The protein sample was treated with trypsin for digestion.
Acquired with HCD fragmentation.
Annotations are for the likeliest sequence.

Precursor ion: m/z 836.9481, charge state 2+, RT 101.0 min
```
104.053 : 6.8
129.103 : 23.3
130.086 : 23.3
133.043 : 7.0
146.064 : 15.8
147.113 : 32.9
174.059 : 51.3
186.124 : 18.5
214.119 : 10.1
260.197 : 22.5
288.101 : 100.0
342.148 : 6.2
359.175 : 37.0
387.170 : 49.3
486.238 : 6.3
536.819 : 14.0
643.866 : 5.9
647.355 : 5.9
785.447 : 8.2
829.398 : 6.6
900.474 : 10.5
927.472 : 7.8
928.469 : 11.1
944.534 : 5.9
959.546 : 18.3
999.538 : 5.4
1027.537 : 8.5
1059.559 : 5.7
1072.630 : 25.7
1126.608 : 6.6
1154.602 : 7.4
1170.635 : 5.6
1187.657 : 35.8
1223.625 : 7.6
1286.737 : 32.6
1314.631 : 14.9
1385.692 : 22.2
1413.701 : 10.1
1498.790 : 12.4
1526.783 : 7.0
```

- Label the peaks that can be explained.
  147.113: y1
260.197: y2
647.355: y6
959.546: y9
1072.630: y10
536.819: y10^2
1187.657: y11
1286.737: y12
643.866: y12^2
174.059: b1
288.101: b2
387.170: b3
486.238: b4
927.472: b8
1154.602: b11
1314.631: b12
1413.701: b13
1526.783: b14
129.103: y1-H2O
130.086: y1-NH3
1170.635: y11-NH3
146.064: a1
359.175: a3
1126.608: a11
1498.790: a14
186.124: int. NV-CO
214.119: int. NV
104.053: imm M
133.043: imm C(cam)

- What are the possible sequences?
  #1 (+42.01)-MNVVDLGRVGAC(+57.02)VLK (near certain)